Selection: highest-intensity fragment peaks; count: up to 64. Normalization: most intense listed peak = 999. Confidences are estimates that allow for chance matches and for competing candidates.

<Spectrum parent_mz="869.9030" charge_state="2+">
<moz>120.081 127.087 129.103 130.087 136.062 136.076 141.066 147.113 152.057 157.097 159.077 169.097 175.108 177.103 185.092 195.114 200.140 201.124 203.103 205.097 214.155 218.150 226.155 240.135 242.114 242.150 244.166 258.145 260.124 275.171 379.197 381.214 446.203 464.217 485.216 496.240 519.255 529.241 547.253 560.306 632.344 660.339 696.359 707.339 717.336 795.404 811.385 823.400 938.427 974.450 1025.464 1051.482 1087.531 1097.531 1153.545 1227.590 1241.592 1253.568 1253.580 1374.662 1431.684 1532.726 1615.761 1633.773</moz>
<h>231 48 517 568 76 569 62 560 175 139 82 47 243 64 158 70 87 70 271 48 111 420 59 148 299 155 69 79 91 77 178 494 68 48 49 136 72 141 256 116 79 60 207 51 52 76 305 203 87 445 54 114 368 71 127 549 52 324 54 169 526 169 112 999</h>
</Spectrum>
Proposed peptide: TTGFGM[Carbamidomethyl]IYDSLDYAK - 0.70
Fragment assignments: 120.081 (Imm-F), 129.103 (y1-18), 130.087 (y1-17), 136.076 (Imm-Y), 141.066 (int(TG-18)), 147.113 (y1), 159.077 (int(TG)), 175.108 (a2), 177.103 (int(GF-28)), 185.092 (b2-18), 200.140 (y2-18), 201.124 (y2-17), 203.103 (b2), 205.097 (int(GF)), 218.150 (y2), 242.114 (b3-18), 260.124 (b3), 381.214 (y3), 446.203 (b5-18), 464.217 (b5), 496.240 (y4), 696.359 (y6), 811.385 (y7), 974.450 (y8), 1087.531 (y9)

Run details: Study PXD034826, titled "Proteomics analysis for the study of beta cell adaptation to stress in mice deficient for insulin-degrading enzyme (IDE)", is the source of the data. organism=Mus musculus. Sample details: strain: NOD; material: pancreatic islets. The proteins had been digested by trypsin. Instrument | timsTOF. Note that fragments of known charge are reported as if singly charged.